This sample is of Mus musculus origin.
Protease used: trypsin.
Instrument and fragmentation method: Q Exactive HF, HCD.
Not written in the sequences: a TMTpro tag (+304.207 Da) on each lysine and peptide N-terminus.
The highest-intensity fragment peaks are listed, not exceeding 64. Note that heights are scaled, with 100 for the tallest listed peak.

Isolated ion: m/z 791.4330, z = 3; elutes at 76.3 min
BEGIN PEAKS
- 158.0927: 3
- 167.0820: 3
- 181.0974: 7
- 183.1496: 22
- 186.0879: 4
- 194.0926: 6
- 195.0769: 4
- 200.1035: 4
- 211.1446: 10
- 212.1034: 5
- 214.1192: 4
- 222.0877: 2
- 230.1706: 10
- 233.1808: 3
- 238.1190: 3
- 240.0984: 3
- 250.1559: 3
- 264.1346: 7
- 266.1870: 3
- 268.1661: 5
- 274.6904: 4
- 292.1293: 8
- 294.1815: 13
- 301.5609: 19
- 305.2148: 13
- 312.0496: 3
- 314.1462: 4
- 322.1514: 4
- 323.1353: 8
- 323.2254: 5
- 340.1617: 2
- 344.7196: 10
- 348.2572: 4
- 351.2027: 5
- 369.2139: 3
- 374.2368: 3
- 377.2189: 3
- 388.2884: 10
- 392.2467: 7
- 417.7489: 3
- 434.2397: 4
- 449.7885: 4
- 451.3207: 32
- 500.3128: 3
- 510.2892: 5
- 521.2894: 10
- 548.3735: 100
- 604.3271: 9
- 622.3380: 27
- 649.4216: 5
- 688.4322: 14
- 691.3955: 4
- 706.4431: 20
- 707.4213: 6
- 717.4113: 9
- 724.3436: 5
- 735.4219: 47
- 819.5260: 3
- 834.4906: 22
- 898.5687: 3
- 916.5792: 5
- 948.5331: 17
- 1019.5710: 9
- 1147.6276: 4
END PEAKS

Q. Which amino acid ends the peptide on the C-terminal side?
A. The residue is lysine (K).

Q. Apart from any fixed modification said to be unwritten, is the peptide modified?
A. Yes, namely phosphorylation on T10.

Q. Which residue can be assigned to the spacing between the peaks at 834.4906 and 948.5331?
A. A difference of 114.0425 is observed; it matches asparagine (N), residue mass 114.0429.

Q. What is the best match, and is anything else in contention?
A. SETLVNAQQT[Phospho]PLGTPK (secure)

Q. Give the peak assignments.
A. {"y2": 548.3735, "b4": 735.4219, "y1": 451.3207, "b3": 622.3380, "b5": 834.4906, "internal PL-28": 183.1496, "y4": 706.4431, "b6": 948.5331, "y4-18": 688.4322, "tag ion": 305.2148, "b2": 521.2894, "internal PL": 211.1446, "y4-18^2": 344.7196, "b7": 1019.5710, "b3-18": 604.3271, "b4-18": 717.4113, "b1": 392.2467, "y6": 916.5792, "internal PLG": 268.1661, "y3": 649.4216, "internal VN": 214.1192, "y2^2": 274.6904, "internal NA": 186.0879, "internal NAQ": 314.1462, "b8": 1147.6276, "internal AQ": 200.1035, "y6-18^2": 449.7885, "y7-98^2": 500.3128, "internal PLGT": 369.2139, "internal NA-28": 158.0927, "y6-18": 898.5687, "y5": 819.5260}

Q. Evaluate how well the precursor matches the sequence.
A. Error +5.3 ppm vs. calculated m/z 791.4288.